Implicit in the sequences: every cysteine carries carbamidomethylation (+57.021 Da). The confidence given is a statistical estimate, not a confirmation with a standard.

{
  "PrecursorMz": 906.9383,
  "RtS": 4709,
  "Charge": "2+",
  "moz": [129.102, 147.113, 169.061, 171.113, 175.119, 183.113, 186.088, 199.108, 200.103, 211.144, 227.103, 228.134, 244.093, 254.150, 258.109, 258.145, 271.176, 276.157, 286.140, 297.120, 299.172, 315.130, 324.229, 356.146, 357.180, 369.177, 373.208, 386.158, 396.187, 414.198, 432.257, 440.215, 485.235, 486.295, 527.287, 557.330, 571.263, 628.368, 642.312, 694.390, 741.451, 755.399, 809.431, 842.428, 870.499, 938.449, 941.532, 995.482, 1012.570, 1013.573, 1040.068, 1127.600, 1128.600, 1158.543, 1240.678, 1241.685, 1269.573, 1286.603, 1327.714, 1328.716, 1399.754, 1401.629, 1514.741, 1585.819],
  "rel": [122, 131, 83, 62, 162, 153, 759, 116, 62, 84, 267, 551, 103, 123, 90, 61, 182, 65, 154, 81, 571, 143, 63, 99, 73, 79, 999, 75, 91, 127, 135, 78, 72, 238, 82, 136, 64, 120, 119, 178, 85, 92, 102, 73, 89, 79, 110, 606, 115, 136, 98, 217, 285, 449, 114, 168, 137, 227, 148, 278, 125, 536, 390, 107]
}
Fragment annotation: 186.088 = b2, 995.482 = y9, 299.172 = b3, 1401.629 = y12, 1158.543 = y10, 1286.603 = y11, 271.176 = a3, 694.390 = y6, 175.119 = y1, 1269.573 = y11-NH3, 432.257 = y4, 244.093 = int. DQ, 169.061 = b2-NH3, 527.287 = b5, 357.180 = int. LDQ, 571.263 = y10-NH3++, 171.113 = int. AV, 258.145 = int. VSA
Best hit: ANILDQYGEDYVSAVR - 0.99
Mods: none
Elemental formula: C79H121N21O28
Precursor error: -3.8 ppm
Intensity explained: 38%
Cleavages seen: 9 of 15
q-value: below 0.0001
Likely interfering peptide: GAVADASLDAAELAALPEK/2 at m/z 906.47, with 147.113 = y1, 228.134 = b3, 276.157 = y2, 373.208 = y3, 414.198 = b5, 485.235 = b6, 486.295 = y4, 557.330 = y5, 628.368 = y6, 741.451 = y7, 870.499 = y8, 941.532 = y9, 1012.570 = y10, 1127.600 = y11, 1240.678 = y12, 1327.714 = y13

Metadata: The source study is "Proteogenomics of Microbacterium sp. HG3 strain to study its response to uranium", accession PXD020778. Organism(s): Microbacterium sp. Conditions of this sample: strain: HG3. For digestion, trypsin was used. Measurements were performed with Q Exactive HF as the instrument.